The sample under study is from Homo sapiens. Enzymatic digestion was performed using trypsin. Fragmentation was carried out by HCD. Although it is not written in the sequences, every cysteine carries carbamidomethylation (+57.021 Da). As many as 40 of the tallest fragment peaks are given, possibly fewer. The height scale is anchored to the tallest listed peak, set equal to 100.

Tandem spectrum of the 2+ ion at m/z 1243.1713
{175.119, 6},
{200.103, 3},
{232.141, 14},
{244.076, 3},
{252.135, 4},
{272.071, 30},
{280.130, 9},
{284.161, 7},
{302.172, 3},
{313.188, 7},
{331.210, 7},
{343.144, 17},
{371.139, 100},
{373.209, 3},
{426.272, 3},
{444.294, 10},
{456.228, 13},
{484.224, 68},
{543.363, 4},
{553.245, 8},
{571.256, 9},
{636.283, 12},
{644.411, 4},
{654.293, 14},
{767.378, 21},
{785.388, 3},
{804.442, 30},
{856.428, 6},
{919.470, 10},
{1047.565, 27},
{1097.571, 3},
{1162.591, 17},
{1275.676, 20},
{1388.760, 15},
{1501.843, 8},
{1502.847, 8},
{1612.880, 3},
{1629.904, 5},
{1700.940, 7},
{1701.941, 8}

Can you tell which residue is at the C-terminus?
R, that is, arginine.

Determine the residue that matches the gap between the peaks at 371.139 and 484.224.
The interval measures 113.085 and matches leucine or isoleucine (L/I), residue mass 113.084.

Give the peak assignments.
371.14 (b3), 484.22 (b4), 272.07 (b2), 804.44 (y7), 1047.57 (y9), 767.38 (b7-H2O), 1275.68 (y11), 1162.59 (y10), 343.14 (a3), 1388.76 (y12), 654.29 (b6-H2O), 232.14 (y2), 456.23 (a4), 919.47 (y8), 444.29 (y4), 571.26 (b5), 553.25 (b5-H2O), 1502.85 (y13 M+1), 1501.84 (y13), 1701.94 (y15 M+1), 1700.94 (y15), 313.19 (int LAQ), 284.16 (int LST-H2O), 331.21 (y3), 175.12 (y1), 856.43 (b8), 1629.90 (y14), 543.36 (y5), 644.41 (y6), 200.10 (int AQ), 373.21 (int STLA), 785.39 (b7), 1097.57 (b10), 244.08 (a2), 426.27 (int LAQL), 302.17 (int LST), 1612.88 (y14-NH3)

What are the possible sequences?
(pyro)-QCVLSTLAQLLLDKDCTVLVGR 99%

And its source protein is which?
Midasin (MDN1, Q9NU22), residues 42 to 63.